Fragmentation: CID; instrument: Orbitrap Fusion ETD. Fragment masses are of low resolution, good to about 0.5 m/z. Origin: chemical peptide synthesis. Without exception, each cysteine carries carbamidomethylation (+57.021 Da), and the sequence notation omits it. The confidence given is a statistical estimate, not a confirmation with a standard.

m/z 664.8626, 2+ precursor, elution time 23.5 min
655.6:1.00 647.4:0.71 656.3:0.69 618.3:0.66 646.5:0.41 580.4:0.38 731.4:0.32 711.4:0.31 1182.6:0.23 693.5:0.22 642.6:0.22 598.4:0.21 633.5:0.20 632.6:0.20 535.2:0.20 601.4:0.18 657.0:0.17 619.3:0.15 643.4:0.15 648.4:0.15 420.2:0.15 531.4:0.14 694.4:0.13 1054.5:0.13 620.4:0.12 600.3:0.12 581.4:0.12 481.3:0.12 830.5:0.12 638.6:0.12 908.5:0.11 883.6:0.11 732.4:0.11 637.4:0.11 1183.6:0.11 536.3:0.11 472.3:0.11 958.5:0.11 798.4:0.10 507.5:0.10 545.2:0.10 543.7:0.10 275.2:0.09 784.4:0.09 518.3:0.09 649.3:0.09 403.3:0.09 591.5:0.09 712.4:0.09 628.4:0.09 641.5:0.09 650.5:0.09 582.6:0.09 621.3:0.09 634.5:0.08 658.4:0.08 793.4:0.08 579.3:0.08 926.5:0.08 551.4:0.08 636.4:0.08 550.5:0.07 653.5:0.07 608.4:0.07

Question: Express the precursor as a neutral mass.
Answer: 1327.711 Da, i.e. (m/z − 1.00728) × 2.

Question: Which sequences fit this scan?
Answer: ELQQVISQQKQ
Match confidence: 0.99

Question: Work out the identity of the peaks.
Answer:
- 275.2: y2
- 403.3: y3
- 531.4: y4
- 618.3: y5
- 731.4: y6
- 830.5: y7
- 958.5: y8
- 598.4: b5
- 711.4: b6
- 798.4: b7
- 926.5: b8
- 1054.5: b9
- 1182.6: b10
- 481.3: b4-H2O
- 580.4: b5-H2O
- 693.5: b6-H2O
- 908.5: b8-H2O
- 600.3: y5-H2O or y10²⁺
- 655.6: parent-H2O²⁺
- 619.3: y5 M+1
- 712.4: b6 M+1
- 732.4: y6 M+1
- 1183.6: b10 M+1

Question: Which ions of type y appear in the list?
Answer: y2, y3, y4, y5, y6, y7 and y8.